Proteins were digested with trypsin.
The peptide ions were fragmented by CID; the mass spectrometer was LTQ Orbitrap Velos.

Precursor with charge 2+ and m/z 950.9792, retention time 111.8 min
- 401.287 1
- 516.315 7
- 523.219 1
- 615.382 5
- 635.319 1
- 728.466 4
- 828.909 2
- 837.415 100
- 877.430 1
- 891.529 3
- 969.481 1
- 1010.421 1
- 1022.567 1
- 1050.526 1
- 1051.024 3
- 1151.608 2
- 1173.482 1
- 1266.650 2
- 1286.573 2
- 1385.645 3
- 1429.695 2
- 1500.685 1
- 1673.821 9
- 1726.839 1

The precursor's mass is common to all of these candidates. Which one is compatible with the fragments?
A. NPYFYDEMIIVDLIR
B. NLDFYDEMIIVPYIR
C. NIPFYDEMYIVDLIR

C, NIPFYDEMYIVDLIR.

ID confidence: 0.99
Peaks accounted for: 401.287 is y3+, 516.315 is y4+, 615.382 is y5+, 728.466 is y6+, 891.529 is y7+, 1022.567 is y8+, 1151.608 is y9+, 1266.650 is y10+, 1429.695 is y11+, 1673.821 is y13+, 837.415 is y13++, 635.319 is b5+, 1010.421 is b8+, 1173.482 is b9+, 1286.573 is b10+, 1385.645 is b11+, 1500.685 is b12+, 1726.839 is b14+, 828.909 is y13-NH3++, 523.219 is int PFYD